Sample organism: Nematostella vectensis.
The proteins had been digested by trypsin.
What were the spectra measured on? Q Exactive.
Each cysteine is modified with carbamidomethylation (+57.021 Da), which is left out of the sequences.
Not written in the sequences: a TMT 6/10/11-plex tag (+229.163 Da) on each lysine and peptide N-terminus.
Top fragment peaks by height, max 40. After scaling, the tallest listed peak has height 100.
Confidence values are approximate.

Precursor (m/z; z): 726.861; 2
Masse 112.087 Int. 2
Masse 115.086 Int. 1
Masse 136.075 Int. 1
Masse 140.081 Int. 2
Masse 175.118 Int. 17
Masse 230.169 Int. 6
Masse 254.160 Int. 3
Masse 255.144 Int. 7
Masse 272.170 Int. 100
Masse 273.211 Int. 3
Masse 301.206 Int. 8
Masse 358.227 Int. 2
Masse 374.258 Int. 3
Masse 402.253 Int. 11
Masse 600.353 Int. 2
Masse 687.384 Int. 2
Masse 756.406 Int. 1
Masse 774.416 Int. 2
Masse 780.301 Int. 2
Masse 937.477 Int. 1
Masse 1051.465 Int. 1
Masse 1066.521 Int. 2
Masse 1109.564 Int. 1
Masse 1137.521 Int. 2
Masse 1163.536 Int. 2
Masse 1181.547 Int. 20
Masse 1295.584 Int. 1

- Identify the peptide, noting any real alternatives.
  ATPTSSYEDPR (prob. 99%)

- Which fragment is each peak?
  272.170 y(2); 1181.547 b(9); 175.118 y(1); 402.253 b(2); 301.206 b(1); 255.144 y(2)-NH3; 230.169 tag ion; 374.258 a(2); 254.160 y(2)-H2O; 273.211 a(1); 1066.521 b(8); 1163.536 b(9)-H2O; 600.353 b(4); 774.416 b(6); 687.384 b(5); 112.087 Imm-R-NH3; 937.477 b(7); 136.075 Imm-Y; 756.406 b(6)-H2O; 1051.465 y(9)

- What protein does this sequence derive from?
  ZP domain-containing protein (NEMVEDRAFT_v1g212811, A7SIJ8), residues 752 to 762.